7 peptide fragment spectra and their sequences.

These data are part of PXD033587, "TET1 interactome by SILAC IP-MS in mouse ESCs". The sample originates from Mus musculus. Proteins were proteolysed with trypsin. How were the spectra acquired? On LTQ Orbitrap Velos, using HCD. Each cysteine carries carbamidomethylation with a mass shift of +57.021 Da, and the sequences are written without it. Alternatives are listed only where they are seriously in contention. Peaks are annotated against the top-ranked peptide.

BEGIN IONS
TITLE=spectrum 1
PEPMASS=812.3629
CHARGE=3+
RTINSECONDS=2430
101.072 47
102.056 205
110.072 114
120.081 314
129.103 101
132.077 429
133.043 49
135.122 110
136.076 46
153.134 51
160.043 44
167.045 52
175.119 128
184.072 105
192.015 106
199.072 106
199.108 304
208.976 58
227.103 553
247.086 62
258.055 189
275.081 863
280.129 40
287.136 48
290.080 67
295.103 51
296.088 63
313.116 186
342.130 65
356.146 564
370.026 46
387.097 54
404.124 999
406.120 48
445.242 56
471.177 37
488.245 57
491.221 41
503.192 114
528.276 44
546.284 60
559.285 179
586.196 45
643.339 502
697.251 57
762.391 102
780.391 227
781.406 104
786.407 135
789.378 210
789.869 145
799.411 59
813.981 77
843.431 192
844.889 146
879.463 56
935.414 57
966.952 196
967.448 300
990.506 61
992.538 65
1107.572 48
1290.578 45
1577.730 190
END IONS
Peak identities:
y1 +K[+6.0201] 153.134
y3 +YE 445.242
y4 +T 546.284
y5 +P 643.339
y6 +H 780.391
y7 +V 879.463
y8 +L 992.538
y9 +D 1107.572
y13 1577.730
y13^2+ 789.378
y16^2+ +PEE 966.952
b2 +NC 275.081
b3 +E 404.124
b4 +V 503.192
y1-H2O 135.122
y4-H2O 528.276
y6-H2O 762.391
y14-H2O^2+ 844.889
b2-NH3 258.055
b3-NH3 387.097
a2 247.086
int. PT 199.108
int. PE 227.103
int. CE 290.080
int. PED 342.130
int. PEE 356.146
int. PEDED 586.196
immonium E 102.056
immonium H 110.072
immonium C(cam) 133.043
immonium Y 136.076
y16^2+ 13C 967.448
Ranking:
  NCEVPEEPEDEDLVHPTYEK[+6.0201] - 99%
Precursor mass error: +3.7 ppm | Protein match: MORC family CW-type zinc finger protein 3 (Morc3, F7BJB9)

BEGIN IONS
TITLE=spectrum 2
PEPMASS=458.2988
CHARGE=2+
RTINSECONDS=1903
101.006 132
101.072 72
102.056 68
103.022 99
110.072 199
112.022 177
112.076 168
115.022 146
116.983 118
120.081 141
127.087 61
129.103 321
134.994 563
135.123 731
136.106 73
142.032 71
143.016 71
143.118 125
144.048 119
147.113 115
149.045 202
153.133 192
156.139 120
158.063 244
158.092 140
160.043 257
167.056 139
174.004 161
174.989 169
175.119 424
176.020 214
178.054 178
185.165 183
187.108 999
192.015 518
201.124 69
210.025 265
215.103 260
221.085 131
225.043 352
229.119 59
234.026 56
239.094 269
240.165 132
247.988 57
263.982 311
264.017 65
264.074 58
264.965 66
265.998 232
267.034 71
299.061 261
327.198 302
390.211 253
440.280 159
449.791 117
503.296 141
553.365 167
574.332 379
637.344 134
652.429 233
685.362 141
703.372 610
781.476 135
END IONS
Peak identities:
y1 +K[+6.0201] 153.133
y2 +S 240.165
y3 +S 327.198
y4 +I 440.280
y5 +L 553.365
y6 +V 652.429
y7 +E 781.476
y1-H2O 135.123
y1-NH3 136.106
precursor-NH3^2+ 449.791
immonium E 102.056
Ranking:
  K[+6.0201]EVLISSK[+6.0201] - 90%
Precursor mass error: -1.0 ppm | Protein match: Telomere-associated protein RIF1 (Rif1, Q6PR54)

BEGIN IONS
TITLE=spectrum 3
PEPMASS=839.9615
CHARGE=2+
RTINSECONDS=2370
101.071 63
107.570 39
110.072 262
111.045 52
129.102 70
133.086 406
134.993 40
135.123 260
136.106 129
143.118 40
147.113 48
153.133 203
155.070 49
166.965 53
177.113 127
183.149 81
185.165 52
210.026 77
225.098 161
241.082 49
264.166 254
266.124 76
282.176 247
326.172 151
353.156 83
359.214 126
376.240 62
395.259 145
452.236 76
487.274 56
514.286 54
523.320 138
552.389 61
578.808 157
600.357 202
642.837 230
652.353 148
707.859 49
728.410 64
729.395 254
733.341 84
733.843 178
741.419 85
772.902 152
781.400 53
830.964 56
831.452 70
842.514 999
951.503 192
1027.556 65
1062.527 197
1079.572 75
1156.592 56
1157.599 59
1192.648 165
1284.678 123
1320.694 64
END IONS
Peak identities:
y1 +K[+6.0201] 153.133
y2 +E 282.176
y3 +I 395.259
y4 +Q 523.320
y5 +E 652.353
y6 +E 781.400
y8 +GL 951.503
y9 +Q 1079.572
y10 +I 1192.648
y11 +Q 1320.694
y12^2+ +H 729.395
y13^2+ +S 772.902
b3 +K[+6.0201]SH 359.214
b4 +Q 487.274
b5 +I 600.357
b6 +Q 728.410
b9 +GLE 1027.556
b9^2+ 514.286
b10 +E 1156.592
b10^2+ 578.808
b11 +Q 1284.678
b11^2+ 642.837
y1-H2O 135.123
y1-NH3 136.106
y2-H2O 264.166
y9-NH3 1062.527
precursor-H2O^2+ 830.964
precursor-NH3^2+ 831.452
int. SH 225.098
int. HQ 266.124
int. SHQ 353.156
immonium Q 101.071
immonium H 110.072
b10 13C 1157.599
Ranking:
  K[+6.0201]SHQIQGLEEQIEK[+6.0201] - 99%
Precursor mass error: -0.2 ppm | Protein match: Kinesin-like protein KIF20B (Kif20b, Q80WE4)

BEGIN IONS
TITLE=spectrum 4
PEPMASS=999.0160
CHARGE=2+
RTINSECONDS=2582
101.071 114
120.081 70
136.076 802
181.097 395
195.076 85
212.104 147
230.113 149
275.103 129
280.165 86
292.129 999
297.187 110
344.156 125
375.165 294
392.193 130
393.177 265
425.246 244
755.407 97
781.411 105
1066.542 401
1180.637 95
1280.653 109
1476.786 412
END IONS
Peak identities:
y3 +SGK[+6.0201] 297.187
y4 +Q 425.246
y7 +EQV 781.411
y10 +GEV 1066.542
y14 1476.786
b2 +YQ 292.129
b3 +T 393.177
y3-NH3 280.165
b2-NH3 275.103
b3-H2O 375.165
int. QT-H2O 212.104
int. QT 230.113
immonium Q 101.071
immonium Y 136.076
Ranking:
  YQTQPVTLGEVEQVQSGK[+6.0201] - 90%
Precursor mass error: -1.7 ppm | Protein match: Supervillin (Svil, Q8K4L3)

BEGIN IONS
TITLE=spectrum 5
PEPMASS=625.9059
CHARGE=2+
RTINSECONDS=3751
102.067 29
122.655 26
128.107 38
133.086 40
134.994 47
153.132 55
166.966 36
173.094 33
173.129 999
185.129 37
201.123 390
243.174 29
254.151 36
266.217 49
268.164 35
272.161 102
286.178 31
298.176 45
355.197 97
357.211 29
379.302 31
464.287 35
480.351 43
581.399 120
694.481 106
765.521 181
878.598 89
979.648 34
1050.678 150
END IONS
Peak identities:
y1 +K[+6.0201] 153.132
y2 +L 266.217
y3 +L 379.302
y4 +T 480.351
y5 +T 581.399
y6 +I 694.481
y7 +A 765.521
y8 +L 878.598
y9 +T 979.648
y10 +A 1050.678
b2 +SI 201.123
b3 +A 272.161
b3-H2O 254.151
b4-H2O 355.197
a2 173.129
int. AT 173.094
int. IA 185.129
int. IAT-H2O 268.164
int. IAT 286.178
int. ATLA 357.211
Ranking:
  SIATLAITTLLK[+6.0201] - 99%
Precursor mass error: +1.6 ppm

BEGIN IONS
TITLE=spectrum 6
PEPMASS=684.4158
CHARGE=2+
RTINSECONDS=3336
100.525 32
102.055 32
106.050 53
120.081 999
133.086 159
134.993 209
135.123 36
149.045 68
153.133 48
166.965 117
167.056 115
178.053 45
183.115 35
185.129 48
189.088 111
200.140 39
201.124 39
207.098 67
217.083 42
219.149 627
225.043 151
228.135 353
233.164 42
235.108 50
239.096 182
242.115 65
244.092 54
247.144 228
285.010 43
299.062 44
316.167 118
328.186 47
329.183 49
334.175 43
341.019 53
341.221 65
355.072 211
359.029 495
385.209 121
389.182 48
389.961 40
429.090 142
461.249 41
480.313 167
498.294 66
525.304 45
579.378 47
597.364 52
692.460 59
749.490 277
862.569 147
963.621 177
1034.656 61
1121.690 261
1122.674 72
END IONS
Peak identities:
y1 +K[+6.0201] 153.133
y4 +DIV 480.313
y5 +V 579.378
y6 +L 692.460
y7 +G 749.490
y8 +L 862.569
y9 +T 963.621
y10 +A 1034.656
y11 +S 1121.690
b2 +VF 247.144
b3 +S 334.175
y1-H2O 135.123
b3-H2O 316.167
a2 219.149
int. FS 235.108
int. LVD 328.186
int. GLVD 385.209
immonium F 120.081
Ranking:
  VFSATLGLVDIVK[+6.0201] - 99%
Precursor mass error: +0.2 ppm | Protein match: Poly [ADP-ribose] polymerase 1 (Parp1, P11103)

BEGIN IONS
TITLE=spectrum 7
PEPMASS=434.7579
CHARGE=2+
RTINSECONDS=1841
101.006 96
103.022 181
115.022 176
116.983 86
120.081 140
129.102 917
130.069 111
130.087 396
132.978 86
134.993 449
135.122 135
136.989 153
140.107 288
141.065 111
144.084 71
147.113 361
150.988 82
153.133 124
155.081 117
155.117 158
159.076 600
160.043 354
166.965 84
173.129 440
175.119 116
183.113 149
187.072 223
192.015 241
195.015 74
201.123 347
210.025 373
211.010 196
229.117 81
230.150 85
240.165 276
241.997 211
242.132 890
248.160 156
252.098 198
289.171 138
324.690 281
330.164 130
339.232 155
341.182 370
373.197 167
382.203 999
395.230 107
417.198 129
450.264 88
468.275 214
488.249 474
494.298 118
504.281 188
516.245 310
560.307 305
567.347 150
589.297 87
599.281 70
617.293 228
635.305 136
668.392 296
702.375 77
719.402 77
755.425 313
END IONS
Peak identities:
y1 +K[+6.0201] 153.133
y2 +S 240.165
y3 +V 339.232
y4 +E 468.275
y5 +V 567.347
y6 +T 668.392
y7 +S 755.425
b2 +LS 201.123
y1-H2O 135.122
y4-H2O 450.264
b2-H2O 183.113
a2 173.129
Ranking:
  LSTVEVSK[+6.0201] - 99%
Precursor mass error: +0.4 ppm | Protein match: Kinesin-like protein KIF20B (Kif20b, Q80WE4)